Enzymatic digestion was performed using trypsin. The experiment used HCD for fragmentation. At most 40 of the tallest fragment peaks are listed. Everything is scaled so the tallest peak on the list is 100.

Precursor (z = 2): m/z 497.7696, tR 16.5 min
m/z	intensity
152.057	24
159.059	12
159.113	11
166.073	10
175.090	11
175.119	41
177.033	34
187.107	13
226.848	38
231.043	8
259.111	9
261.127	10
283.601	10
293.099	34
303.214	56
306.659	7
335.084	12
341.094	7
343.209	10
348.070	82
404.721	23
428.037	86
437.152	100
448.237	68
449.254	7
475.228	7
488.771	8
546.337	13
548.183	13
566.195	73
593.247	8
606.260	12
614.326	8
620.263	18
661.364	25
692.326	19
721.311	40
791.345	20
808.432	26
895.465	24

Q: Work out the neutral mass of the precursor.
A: 993.525 Da, the result of (m/z minus 1.00728) times 2.

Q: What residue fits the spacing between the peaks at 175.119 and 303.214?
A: Measured gap 128.095 versus residue mass 128.095: a match to lysine (K).

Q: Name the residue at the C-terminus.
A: R, arginine.

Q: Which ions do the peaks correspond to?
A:
m/z 175.119: y1
m/z 303.214: y2
m/z 546.337: y4
m/z 661.364: y5
m/z 808.432: y6
m/z 404.721: y6^2
m/z 895.465: y7
m/z 448.237: y7^2
m/z 187.107: b2
m/z 692.326: b6
m/z 159.113: a2

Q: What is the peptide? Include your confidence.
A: VSFDKDKR
P(correct): 0.99
Alternative assignments: none close

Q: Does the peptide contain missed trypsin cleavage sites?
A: Missed sites: 2, after K5 and K7.